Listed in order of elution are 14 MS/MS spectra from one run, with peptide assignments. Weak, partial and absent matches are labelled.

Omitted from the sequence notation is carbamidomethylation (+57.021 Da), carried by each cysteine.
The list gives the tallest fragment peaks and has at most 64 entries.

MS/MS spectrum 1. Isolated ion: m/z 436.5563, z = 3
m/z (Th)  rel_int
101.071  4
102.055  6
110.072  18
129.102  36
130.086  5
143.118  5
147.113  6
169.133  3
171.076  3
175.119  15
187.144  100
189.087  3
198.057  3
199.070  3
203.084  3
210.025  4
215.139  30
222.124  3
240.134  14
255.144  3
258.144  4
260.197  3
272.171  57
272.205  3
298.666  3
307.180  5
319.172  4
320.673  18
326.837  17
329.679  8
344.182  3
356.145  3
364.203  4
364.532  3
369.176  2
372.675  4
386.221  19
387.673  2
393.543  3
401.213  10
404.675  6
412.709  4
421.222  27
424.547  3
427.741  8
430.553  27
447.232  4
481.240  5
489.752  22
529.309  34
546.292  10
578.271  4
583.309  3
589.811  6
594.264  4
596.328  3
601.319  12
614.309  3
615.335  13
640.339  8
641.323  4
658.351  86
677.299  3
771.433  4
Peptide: ESLHNNPANRR (almost certain)
Error: -1.5 ppm
Assigned peaks: 175.119 (y1); 307.180 (y5++); 364.203 (y6++); 421.222 (y7++); 489.752 (y8++); 326.837 (y8+++); 546.292 (y9++); 364.532 (y9+++); 589.811 (y10++); 393.543 (y10+++); 596.328 (y5-NH3); 298.666 (y5-NH3++); 412.709 (y7-NH3++); 481.240 (y8-NH3++); 199.070 (b2-H2O); 677.299 (b6-H2O); 102.055 (a1); 189.087 (a2); 430.553 (parent-H2O+++); 110.072 (imm(H))

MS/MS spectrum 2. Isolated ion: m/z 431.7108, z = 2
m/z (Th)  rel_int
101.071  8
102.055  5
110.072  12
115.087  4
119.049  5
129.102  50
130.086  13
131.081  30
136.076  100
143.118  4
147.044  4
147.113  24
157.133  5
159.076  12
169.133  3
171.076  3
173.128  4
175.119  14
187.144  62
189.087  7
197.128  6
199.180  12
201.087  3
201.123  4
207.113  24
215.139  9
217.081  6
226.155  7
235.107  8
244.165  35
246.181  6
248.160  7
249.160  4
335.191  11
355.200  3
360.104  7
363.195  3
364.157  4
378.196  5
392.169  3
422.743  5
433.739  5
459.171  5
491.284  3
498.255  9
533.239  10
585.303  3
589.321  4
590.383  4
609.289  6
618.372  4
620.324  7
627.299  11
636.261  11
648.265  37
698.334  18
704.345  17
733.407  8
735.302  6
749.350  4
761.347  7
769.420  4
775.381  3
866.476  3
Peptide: SADEDVVK (highly likely)
Error: -1.1 ppm
Assigned peaks: 147.113 (y1); 246.181 (y2); 589.321 (y5); 704.345 (y6); 775.381 (y7); 159.076 (b2); 129.102 (y1-H2O); 130.086 (y1-NH3); 131.081 (a2); 102.055 (imm(E))

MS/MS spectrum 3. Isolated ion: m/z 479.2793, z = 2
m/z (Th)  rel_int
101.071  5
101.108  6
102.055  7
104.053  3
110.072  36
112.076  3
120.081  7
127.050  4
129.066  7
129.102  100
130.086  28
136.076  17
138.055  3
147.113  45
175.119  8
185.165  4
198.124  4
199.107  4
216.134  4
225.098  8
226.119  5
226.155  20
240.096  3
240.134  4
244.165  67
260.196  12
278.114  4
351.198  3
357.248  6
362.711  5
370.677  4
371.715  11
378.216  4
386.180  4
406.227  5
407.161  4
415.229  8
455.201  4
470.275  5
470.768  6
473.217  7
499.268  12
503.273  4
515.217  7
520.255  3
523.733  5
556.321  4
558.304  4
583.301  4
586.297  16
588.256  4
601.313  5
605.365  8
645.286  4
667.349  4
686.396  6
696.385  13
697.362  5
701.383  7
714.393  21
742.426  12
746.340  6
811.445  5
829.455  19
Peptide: KSHTFLPK (almost certain)
Error: -0.3 ppm
Assigned peaks: 147.113 (y1); 244.165 (y2); 357.248 (y3); 605.365 (y5); 742.426 (y6); 371.715 (y6++); 829.455 (y7); 415.229 (y7++); 216.134 (b2); 601.313 (b5); 714.393 (b6); 811.445 (b7); 406.227 (b7++); 129.102 (y1-H2O); 130.086 (y1-NH3); 226.155 (y2-H2O); 362.711 (y6-H2O++); 198.124 (b2-H2O); 199.107 (b2-NH3); 583.301 (b5-H2O); 696.385 (b6-H2O); 697.362 (b6-NH3); 101.108 (a1); 686.396 (a6); 470.275 (parent-H2O++); 470.768 (parent-NH3++); 225.098 (internal SH); 386.180 (internal HTF); 473.217 (internal SHTF); 499.268 (internal HTFL); 110.072 (imm(H)); 120.081 (imm(F))

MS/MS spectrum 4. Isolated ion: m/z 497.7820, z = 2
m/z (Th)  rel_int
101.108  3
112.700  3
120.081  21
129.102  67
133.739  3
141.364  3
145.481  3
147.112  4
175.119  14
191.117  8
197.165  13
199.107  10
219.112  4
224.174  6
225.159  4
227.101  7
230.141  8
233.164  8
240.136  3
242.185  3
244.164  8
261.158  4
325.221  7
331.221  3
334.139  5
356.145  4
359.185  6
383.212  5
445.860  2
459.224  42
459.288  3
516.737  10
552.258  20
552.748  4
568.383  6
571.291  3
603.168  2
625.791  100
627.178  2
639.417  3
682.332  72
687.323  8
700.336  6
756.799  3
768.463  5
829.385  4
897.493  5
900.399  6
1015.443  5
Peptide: no peptide assigned

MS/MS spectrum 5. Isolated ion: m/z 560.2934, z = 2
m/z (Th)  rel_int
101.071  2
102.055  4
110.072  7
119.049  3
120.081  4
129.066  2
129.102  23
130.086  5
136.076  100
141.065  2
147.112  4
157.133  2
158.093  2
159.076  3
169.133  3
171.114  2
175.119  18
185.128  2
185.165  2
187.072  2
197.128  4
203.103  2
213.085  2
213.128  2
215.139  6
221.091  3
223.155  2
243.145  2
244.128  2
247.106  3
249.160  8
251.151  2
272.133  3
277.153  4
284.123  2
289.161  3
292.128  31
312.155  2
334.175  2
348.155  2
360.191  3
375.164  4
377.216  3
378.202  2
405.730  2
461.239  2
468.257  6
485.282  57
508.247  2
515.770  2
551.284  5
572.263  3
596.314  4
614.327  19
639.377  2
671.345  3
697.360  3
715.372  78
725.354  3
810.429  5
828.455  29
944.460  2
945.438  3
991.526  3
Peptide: unassigned

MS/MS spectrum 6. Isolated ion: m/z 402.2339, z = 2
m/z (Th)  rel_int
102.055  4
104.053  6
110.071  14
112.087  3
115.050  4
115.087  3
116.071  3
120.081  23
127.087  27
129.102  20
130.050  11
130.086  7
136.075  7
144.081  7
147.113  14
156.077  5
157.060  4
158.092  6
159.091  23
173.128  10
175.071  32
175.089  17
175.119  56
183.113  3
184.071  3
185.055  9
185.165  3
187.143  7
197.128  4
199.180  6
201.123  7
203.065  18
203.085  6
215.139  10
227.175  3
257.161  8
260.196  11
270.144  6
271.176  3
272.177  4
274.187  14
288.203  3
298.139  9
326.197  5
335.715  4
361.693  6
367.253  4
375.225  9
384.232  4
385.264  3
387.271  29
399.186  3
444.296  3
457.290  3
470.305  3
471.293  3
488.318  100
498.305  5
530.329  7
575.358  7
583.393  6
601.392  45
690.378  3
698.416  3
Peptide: DSLTLVR (highly likely)
Error: -2.0 ppm
Assigned peaks: 175.119 (y1); 274.187 (y2); 387.271 (y3); 488.318 (y4); 203.065 (b2); 158.092 (y1-NH3); 257.161 (y2-NH3); 470.305 (y4-H2O); 471.293 (y4-NH3); 583.393 (y5-H2O); 335.715 (y6-H2O++); 185.055 (b2-H2O); 298.139 (b3-H2O); 399.186 (b4-H2O); 175.071 (a2); 173.128 (internal SL-CO); 183.113 (internal SL-H2O); 187.143 (internal LT-CO); 197.128 (internal LT-H2O); 201.123 (internal SL); 215.139 (internal LT); 112.087 (imm(R-NH3))

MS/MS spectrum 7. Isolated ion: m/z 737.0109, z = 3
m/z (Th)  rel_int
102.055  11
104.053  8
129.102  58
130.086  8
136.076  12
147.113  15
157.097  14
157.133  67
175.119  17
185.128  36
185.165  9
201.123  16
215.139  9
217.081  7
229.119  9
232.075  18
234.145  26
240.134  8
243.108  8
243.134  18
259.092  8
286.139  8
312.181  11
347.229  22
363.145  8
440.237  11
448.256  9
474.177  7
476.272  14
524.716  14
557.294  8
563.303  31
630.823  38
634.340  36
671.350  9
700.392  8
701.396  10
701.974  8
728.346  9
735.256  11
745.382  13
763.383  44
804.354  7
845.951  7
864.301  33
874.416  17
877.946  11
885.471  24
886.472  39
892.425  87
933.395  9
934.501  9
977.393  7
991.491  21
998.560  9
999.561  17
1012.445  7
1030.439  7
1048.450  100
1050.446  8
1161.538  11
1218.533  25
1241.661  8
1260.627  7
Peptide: AIEKDSCEDIGVEEASELSK (almost certain)
Error: +0.2 ppm
Assigned peaks: 147.113 (y1); 234.145 (y2); 347.229 (y3); 476.272 (y4); 563.303 (y5); 634.340 (y6); 763.383 (y7); 892.425 (y8); 991.491 (y9); 185.128 (b2); 557.294 (b5); 804.354 (b7); 933.395 (b8); 524.716 (b9++); 1218.533 (b11); 129.102 (y1-H2O); 130.086 (y1-NH3); 874.416 (y8-H2O); 157.133 (a2); 157.097 (internal GV); 201.123 (internal LS); 215.139 (internal IE-CO); 217.081 (internal SE); 229.119 (internal DI); 243.134 (internal IE); 259.092 (internal EE); 286.139 (internal DIG); 102.055 (imm(E))
Probably co-isolated: ACNQLGQFLQHR [z=2] - 175.119 (y1); 232.075 (b2); 440.237 (y3); 474.177 (b4); 700.392 (y5); 885.471 (y7)

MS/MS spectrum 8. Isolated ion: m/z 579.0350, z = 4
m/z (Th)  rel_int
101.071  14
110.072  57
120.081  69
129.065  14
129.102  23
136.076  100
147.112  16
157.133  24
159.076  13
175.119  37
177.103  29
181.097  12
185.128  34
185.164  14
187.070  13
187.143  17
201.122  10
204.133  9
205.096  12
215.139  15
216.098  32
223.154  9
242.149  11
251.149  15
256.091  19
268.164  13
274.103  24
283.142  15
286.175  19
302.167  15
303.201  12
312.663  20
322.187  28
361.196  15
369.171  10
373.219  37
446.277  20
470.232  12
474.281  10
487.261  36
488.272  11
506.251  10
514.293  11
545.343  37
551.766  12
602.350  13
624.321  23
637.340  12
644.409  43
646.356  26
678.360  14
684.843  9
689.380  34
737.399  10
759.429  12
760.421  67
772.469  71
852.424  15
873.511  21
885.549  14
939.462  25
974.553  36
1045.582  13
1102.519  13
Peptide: TNLGHHLQYFYSDLHNPTR (almost certain)
Error: +1.0 ppm
Assigned peaks: 175.119 (y1); 373.219 (y3); 487.261 (y4); 624.321 (y5); 312.663 (y5++); 737.399 (y6); 852.424 (y7); 939.462 (y8); 470.232 (y8++); 1102.519 (y9); 551.766 (y9++); 216.098 (b2); 369.171 (b4-NH3); 101.071 (imm(Q)); 110.072 (imm(H)); 120.081 (imm(F)); 136.076 (imm(Y))
Probably co-isolated: IATLASGLEVGK [z=2] - 147.112 (y1); 185.128 (b2); 204.133 (y2); 286.175 (b3); 303.201 (y3); 602.350 (y6); 689.380 (y7); 760.421 (y8); 974.553 (y10); 1045.582 (y11)

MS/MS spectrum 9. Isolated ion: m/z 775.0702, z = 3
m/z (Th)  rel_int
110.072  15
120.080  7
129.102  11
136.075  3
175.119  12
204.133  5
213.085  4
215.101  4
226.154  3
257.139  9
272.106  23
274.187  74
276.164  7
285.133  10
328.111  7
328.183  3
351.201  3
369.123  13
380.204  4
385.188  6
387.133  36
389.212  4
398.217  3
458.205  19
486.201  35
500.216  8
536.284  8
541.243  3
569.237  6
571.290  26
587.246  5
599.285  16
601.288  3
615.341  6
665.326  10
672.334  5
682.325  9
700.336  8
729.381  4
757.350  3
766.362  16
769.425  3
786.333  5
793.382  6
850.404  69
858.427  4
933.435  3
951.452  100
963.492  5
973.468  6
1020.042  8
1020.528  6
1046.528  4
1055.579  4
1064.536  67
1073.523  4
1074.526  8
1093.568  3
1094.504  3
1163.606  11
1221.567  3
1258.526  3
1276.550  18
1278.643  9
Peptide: HFISGDEPKEKLELVSYFGK (highly likely)
Error: -0.4 ppm
Assigned peaks: 204.133 (y2); 351.201 (y3); 601.288 (y5); 1055.579 (y9); 769.425 (y13++); 963.492 (y17++); 1020.042 (y18++); 1093.568 (y19++); 729.381 (y19+++); 285.133 (b2); 398.217 (b3); 786.333 (b7); 129.102 (y1-H2O); 380.204 (b3-H2O); 257.139 (a2); 110.072 (imm(H)); 120.080 (imm(F)); 136.075 (imm(Y))

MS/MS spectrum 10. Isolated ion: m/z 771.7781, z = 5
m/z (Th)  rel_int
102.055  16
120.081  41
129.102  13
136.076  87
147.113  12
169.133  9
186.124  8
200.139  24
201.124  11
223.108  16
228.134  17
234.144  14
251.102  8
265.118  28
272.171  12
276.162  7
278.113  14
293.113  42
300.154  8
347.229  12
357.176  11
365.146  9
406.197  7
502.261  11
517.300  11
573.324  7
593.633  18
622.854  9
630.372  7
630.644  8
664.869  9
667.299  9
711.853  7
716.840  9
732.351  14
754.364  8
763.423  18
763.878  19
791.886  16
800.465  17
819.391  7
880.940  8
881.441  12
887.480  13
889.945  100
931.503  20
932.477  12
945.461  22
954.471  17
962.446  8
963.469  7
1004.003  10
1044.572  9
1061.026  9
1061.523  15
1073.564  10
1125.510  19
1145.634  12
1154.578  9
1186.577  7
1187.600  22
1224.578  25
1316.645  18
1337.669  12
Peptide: YEISPDKEYVLFSYNVEPVYQHSHTGYYVLSK (highly likely)
Error: +0.7 ppm
Assigned peaks: 147.113 (y1); 234.144 (y2); 347.229 (y3); 1154.578 (y10); 791.886 (y13++); 889.945 (y15++); 593.633 (y15+++); 954.471 (y16++); 1004.003 (y17++); 1061.026 (y18++); 293.113 (b2); 406.197 (b3); 962.446 (b8); 1125.510 (b9); 1224.578 (b10); 1337.669 (b11); 129.102 (y1-H2O); 880.940 (y15-H2O++); 881.441 (y15-NH3++); 945.461 (y16-H2O++); 265.118 (a2); 201.124 (internal IS); 223.108 (internal SY-CO); 251.102 (internal SY); 278.113 (internal YN); 365.146 (internal SYN); 732.351 (internal PDKEYV); 102.055 (imm(E)); 120.081 (imm(F)); 136.076 (imm(Y)); 1061.523 (y18++ isotope)

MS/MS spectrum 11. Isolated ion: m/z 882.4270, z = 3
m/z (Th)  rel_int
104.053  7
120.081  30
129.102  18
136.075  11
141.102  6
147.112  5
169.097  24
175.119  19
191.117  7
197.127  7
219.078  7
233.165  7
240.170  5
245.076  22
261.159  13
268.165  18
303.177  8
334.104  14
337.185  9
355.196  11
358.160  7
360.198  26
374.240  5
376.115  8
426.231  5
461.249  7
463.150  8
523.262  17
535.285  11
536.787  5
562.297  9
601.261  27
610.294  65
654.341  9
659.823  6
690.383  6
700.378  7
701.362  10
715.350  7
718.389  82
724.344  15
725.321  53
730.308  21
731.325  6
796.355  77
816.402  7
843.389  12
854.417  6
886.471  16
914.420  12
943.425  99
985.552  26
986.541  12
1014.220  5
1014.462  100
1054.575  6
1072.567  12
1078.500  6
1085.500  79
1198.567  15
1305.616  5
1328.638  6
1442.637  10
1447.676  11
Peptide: KNFATGVPAVSMDELAAFADSYGQR (almost certain)
Error: +0.0 ppm
Assigned peaks: 175.119 (y1); 303.177 (y2); 360.198 (y3); 523.262 (y4); 610.294 (y5); 725.321 (y6); 796.355 (y7); 943.425 (y8); 1014.462 (y9); 1085.500 (y10); 1198.567 (y11); 1442.637 (y13); 461.249 (b4); 562.297 (b5); 718.389 (b7); 886.471 (b9); 985.552 (b10); 1072.567 (b11); 536.787 (b11++); 659.823 (b13++); 1447.676 (b14); 724.344 (b14++); 816.402 (b16++); 700.378 (b7-H2O); 701.362 (b7-NH3); 1054.575 (b11-H2O); 715.350 (b14-H2O++); 141.102 (internal PA-CO); 169.097 (internal PA); 197.127 (internal VP); 219.078 (internal SM); 245.076 (internal DE); 268.165 (internal VPA); 334.104 (internal SMD); 355.196 (internal TGVP); 358.160 (internal DEL); 376.115 (internal MDE); 463.150 (internal SMDE); 601.261 (internal PAVSMD); 104.053 (imm(M)); 120.081 (imm(F)); 136.075 (imm(Y))

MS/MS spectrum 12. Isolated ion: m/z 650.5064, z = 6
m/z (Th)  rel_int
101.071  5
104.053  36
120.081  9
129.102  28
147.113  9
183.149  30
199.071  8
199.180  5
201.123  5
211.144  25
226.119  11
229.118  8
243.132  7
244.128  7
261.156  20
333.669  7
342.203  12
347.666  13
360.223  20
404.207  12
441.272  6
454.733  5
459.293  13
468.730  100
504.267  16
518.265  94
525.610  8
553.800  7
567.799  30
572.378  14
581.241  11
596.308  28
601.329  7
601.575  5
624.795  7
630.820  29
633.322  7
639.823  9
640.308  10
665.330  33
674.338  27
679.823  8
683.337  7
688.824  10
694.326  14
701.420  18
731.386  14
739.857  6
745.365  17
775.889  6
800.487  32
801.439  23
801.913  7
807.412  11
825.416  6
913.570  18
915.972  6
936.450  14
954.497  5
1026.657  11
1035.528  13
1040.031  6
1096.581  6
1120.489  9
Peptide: DGRDHIIEVVGSSMPLIGDHQDEDKQLIVELVVNK (almost certain)
Error: +0.1 ppm
Assigned peaks: 147.113 (y1); 261.156 (y2); 360.223 (y3); 459.293 (y4); 572.378 (y5); 701.420 (y6); 800.487 (y7); 913.570 (y8); 1026.657 (y9); 1040.031 (y18++); 1096.581 (y19++); 731.386 (y19+++); 801.439 (y21+++); 581.241 (b5); 694.326 (b6); 347.666 (b6++); 807.412 (b7); 404.207 (b7++); 936.450 (b8); 468.730 (b8++); 1035.528 (b9); 518.265 (b9++); 567.799 (b10++); 596.308 (b11++); 639.823 (b12++); 683.337 (b13++); 129.102 (y1-H2O); 244.128 (y2-NH3); 342.203 (y6-H2O++); 630.820 (b12-H2O++); 674.338 (b13-H2O++); 739.857 (b14-H2O++); 183.149 (internal PL-CO); 201.123 (internal EV-CO); 211.144 (internal PL); 229.118 (internal EV); 243.132 (internal IE); 441.272 (internal IEVV); 101.071 (imm(Q)); 104.053 (imm(M))

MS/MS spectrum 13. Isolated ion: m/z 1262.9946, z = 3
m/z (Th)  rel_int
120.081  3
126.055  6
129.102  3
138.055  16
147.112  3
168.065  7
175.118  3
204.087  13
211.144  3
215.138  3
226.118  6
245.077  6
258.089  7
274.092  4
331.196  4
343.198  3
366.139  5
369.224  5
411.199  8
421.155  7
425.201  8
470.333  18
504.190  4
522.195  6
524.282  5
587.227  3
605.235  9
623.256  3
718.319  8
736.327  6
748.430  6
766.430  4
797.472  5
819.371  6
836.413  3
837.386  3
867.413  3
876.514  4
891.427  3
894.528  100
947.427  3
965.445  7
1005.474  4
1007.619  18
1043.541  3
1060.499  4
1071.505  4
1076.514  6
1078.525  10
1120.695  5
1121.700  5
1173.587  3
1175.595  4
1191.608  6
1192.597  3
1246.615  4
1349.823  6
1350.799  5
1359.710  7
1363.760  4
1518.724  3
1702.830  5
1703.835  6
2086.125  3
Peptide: DEVPQGQLGFYNAVAIPCYTTLTQILPPTEPLLK (highly likely)
Error: +0.8 ppm
Assigned peaks: 147.112 (y1); 470.333 (y4); 797.472 (y7); 894.528 (y8); 1007.619 (y9); 1120.695 (y10); 1349.823 (y12); 245.077 (b2); 867.413 (b8); 1071.505 (b10); 1518.724 (b14); 1702.830 (b16); 129.102 (y1-H2O); 876.514 (y8-H2O); 736.327 (b7-H2O); 211.144 (internal IP); 215.138 (internal TL); 226.118 (internal PQ); 258.089 (internal PC); 343.198 (internal LTQ); 411.199 (internal PQGQ); 421.155 (internal PCY); 425.201 (internal PPTE); 524.282 (internal PQGQL); 120.081 (imm(F)); 1121.700 (y10 isotope); 1703.835 (b16 isotope)

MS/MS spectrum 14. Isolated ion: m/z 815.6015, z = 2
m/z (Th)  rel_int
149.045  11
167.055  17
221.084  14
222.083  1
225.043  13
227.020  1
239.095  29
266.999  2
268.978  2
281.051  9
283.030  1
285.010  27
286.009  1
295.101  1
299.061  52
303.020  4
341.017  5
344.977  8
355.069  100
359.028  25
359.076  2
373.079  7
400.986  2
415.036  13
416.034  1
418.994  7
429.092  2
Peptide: not identified

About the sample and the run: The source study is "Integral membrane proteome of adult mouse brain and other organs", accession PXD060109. The sample was sourced from Mus musculus. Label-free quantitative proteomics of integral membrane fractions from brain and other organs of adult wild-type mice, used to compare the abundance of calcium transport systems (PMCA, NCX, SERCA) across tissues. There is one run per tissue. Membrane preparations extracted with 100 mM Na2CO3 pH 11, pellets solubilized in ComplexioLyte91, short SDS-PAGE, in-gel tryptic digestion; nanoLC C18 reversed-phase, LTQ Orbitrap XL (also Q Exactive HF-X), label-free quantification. The sample: genotype: wild type; material: forebrain; extract: integral membrane fraction (carbonate-extracted); time: adult. Proteins were digested with trypsin.